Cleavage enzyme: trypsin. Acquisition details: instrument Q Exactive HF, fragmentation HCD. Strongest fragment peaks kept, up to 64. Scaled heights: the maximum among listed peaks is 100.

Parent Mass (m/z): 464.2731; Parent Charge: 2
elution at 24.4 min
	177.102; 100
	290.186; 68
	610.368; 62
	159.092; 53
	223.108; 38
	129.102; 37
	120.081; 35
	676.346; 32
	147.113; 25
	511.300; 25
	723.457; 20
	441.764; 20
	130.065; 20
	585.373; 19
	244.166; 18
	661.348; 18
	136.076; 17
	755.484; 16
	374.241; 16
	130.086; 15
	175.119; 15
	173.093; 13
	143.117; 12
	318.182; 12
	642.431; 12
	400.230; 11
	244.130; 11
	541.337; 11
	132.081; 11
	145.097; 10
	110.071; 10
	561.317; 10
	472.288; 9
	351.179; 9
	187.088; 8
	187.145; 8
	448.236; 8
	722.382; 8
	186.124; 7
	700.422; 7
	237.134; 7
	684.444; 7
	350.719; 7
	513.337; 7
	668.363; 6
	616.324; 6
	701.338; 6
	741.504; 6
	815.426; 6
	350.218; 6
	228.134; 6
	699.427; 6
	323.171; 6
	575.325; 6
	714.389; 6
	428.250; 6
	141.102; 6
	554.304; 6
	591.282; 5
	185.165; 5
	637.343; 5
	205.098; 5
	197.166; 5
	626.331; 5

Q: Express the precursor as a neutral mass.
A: Using (m/z − 1.00728) × 2, the mass is 926.532 Da.

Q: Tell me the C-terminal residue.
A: K (lysine).

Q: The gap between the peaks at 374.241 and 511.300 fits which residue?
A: Observed difference: 137.059. Matching residue: histidine (H). Residue mass: 137.059.

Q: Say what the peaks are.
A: 147.113 -> y(1) +K, 374.241 -> y(3) +NI, 511.300 -> y(4) +H, 610.368 -> y(5) +V, 723.457 -> y(6) +L, 205.098 -> b(1) +(+57.02)-F, 318.182 -> b(2) +L, 554.304 -> b(4) +VH, 129.102 -> y(1)-H2O, 130.086 -> y(1)-NH3, 177.102 -> a(1), 290.186 -> a(2), 228.134 -> int. NI, 237.134 -> int. VH, 350.218 -> int. LVH, 351.179 -> int. VHN, 110.071 -> immonium H, 120.081 -> immonium F

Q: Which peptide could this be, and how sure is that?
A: (+57.02)-FLVHNIK (85%); something unlisted (15%)

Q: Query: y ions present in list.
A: y1, y3, y4, y5 and y6.